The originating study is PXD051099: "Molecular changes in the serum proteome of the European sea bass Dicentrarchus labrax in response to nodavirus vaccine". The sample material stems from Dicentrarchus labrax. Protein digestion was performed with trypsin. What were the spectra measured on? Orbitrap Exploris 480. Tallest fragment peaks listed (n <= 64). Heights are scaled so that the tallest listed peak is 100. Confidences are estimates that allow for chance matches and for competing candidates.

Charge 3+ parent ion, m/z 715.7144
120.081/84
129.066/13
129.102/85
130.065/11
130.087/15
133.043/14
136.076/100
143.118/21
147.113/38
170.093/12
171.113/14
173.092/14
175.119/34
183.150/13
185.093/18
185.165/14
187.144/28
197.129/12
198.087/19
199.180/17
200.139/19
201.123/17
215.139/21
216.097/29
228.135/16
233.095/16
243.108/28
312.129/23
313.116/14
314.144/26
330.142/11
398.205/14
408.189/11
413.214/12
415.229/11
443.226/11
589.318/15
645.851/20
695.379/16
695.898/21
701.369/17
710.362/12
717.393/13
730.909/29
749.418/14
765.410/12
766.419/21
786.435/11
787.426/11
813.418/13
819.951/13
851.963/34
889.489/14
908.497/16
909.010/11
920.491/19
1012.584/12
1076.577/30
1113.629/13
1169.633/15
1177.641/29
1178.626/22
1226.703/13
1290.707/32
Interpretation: GGTNINQAVLTGVEM[+15.9949]LLKDR, secure
Modified residues: oxidation on M15; Elemental formula: C90H157N27O31S; Monoisotopic mass: 2144.1260 Da; Error: -2.1 ppm; Matched intensity: 33%; Backbone bonds with an ion: 9 of 19; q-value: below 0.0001
Fragment ions: y1 at 175.119 | b3-H2O at 198.087 | b3 at 216.097 | b4-H2O at 312.129 | b4-NH3 at 313.116 | internal NQA at 314.144 | b4 at 330.142 | internal NQAV at 413.214 | a5 at 415.229 | b5 at 443.226 | y10 2+ at 589.318 | y11 2+ at 645.851 | y13 2+ at 730.909 | y14-NH3 2+ at 786.435 | y15 2+ at 851.963 | y16 2+ at 908.497 | y7 at 920.491 | y9-CH4SO at 1012.584 | y9 at 1076.577 | y10-CH4SO at 1113.629 | y10 at 1177.641 | y11 at 1290.707